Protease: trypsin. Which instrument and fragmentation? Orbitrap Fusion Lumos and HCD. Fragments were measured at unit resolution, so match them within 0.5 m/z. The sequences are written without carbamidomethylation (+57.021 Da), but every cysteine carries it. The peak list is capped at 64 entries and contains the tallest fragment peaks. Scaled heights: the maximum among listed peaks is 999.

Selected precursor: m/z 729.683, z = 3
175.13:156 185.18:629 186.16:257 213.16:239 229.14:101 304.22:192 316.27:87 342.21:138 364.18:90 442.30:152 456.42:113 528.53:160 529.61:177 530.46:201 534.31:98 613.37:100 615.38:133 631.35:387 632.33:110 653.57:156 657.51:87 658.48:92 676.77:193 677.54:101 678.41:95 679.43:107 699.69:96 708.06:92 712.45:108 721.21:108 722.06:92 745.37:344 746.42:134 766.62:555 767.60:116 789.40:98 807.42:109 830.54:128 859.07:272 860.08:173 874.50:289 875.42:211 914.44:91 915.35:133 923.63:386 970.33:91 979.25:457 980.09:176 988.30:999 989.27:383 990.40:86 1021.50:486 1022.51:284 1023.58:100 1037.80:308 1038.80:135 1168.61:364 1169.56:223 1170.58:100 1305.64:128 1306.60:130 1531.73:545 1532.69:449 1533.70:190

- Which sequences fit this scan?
  IVEEGKPEHFFENPTEER (high, 99%)

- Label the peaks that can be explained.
  y16++ 988.30
a2+ 185.18
y12++ 766.62
y12+ 1531.73
y8+ 1021.50
y12+ iso1 1532.69
y5+ 631.35
y15++ 923.63
y9+ 1168.61
y6+ 745.37
y17++ 1037.80
y7+ 874.50
y8+ iso1 1022.51
y14++ 859.07
b2+ 213.16
y9+ iso1 1169.56
y2+ 304.22
y10++ 653.57
y1+ 175.13
b3+ 342.21
y6+ iso1 746.42
y10+ iso1 1306.60
y10+ 1305.64
y13++ 830.54
y5+ iso1 632.33
y5-H2O+ 613.37
y4+ 534.31
y15-H2O++ 914.44
b11++ 657.51
y5++ 316.27

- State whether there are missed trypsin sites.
  Zero.